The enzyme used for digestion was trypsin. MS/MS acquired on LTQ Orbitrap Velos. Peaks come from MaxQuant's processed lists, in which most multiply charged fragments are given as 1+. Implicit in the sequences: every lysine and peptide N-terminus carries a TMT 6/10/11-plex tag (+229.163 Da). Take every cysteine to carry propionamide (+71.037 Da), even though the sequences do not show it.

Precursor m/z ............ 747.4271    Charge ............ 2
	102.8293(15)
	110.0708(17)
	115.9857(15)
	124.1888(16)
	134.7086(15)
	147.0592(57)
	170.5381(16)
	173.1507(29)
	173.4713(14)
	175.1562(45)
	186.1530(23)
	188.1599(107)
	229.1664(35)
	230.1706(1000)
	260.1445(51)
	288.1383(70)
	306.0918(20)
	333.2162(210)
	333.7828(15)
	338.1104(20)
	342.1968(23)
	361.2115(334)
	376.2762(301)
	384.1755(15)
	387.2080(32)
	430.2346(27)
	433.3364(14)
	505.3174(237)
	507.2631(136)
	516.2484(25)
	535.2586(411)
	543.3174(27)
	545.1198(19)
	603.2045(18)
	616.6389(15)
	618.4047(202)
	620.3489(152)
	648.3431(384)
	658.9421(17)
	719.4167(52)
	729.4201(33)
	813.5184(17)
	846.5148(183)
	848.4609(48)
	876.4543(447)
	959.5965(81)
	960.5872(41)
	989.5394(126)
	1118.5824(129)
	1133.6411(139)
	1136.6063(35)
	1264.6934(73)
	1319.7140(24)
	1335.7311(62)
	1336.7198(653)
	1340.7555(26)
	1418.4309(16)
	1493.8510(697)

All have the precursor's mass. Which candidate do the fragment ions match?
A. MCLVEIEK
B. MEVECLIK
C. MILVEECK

The answer is A. For the b and y ions, the match counts are 12 for A, 4 for B and 4 for C.

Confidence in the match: 0.99
Peak assignments:
230.17 → tag ion
260.14 → int(CL-CO)
288.14 → int(CL)
333.22 → a1
361.21 → b1
376.28 → y1
387.21 → int(CLV)
505.32 → y2
507.26 → a2
516.25 → int(CLVE)
535.26 → b2
618.40 → y3
620.35 → a3
648.34 → b3
846.51 → y5
848.46 → a5
876.45 → b5
959.60 → y6
989.54 → b6
1118.58 → b7
1133.64 → y7
1493.85 → precursor